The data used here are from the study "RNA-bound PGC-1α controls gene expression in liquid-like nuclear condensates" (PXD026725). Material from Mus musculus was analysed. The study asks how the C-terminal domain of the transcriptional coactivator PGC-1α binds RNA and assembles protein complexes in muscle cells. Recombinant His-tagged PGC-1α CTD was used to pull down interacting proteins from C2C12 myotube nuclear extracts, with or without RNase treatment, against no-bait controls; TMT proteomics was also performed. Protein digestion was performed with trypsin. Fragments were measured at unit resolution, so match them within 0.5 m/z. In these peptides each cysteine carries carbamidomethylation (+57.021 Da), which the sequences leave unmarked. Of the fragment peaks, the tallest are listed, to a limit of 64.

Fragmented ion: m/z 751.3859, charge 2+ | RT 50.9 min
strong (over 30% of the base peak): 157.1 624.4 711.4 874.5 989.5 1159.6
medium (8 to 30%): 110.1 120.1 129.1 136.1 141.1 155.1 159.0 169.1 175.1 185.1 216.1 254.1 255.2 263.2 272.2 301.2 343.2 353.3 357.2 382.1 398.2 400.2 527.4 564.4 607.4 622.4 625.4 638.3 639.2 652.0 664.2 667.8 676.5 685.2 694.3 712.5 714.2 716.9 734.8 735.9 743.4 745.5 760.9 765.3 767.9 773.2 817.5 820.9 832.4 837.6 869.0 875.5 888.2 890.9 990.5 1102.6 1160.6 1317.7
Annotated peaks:
- 175.1: y1
- 527.4: y5
- 624.4: y6
- 711.4: y7
- 874.5: y8
- 989.5: y9
- 1102.6: y10
- 1159.6: y11
- 1317.7: y13
- 185.1: b2
- 400.2: b5
- 607.4: y6-NH3
- 694.3: y7-NH3
- 157.1: a2 or y1-H2O
- 254.1: b3-H2O or y2-H2O
- 272.2: b3 or y2
- 343.2: y3 or b4
- 136.1: immonium Y
- 625.4: y6 13C
- 712.5: y7 13C
- 875.5: y8 13C
- 990.5: y9 13C
- 1160.6: y11 13C
Match: ALSAGLDYSPPSAPR (0.99)
Modified residues: none
Monoisotopic mass: 1500.7573 Da
Precursor error: -0.0 ppm
Matched intensity: 59%
Taxon: Mus musculus
Order taken from the database: A1-L2, S3-A4, P11-P14